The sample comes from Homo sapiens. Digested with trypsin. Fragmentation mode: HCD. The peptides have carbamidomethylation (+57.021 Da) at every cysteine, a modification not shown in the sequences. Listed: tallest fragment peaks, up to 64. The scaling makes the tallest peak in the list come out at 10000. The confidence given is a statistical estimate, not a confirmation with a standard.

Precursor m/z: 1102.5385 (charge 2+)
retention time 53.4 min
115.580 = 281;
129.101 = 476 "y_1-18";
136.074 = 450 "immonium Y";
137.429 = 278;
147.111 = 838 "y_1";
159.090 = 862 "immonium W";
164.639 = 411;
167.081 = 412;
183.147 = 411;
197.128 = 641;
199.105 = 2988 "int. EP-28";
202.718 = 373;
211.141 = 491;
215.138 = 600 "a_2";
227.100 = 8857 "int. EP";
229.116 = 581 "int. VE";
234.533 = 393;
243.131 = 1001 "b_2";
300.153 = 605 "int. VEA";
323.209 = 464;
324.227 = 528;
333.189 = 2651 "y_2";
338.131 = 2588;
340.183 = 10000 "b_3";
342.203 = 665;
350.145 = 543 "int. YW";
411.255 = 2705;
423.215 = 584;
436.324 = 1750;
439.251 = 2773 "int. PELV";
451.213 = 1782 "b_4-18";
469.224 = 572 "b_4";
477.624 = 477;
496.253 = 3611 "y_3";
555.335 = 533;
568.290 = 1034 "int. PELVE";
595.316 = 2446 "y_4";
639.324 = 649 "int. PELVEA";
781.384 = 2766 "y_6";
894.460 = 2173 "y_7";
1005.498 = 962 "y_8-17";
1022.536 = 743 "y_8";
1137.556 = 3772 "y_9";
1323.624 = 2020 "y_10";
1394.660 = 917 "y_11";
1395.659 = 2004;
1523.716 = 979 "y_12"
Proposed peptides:
* LEPELVEAWN[Deamidated]QLGEVYWK, fairly high
* LEPELVEAWNQ[Deamidated]LGEVYWK, very low
The peaks do not settle the modification site.
Modified residues: deamidation on N10; Precursor mass error: -9.7 ppm; Source protein: Tetratricopeptide repeat protein 5 (TTC5, Q8N0Z6); Location: 98-115; Measured neutral mass: 2203.062 Da; Order not shown by the fragments: L1-E2, L5-V6, G13-E14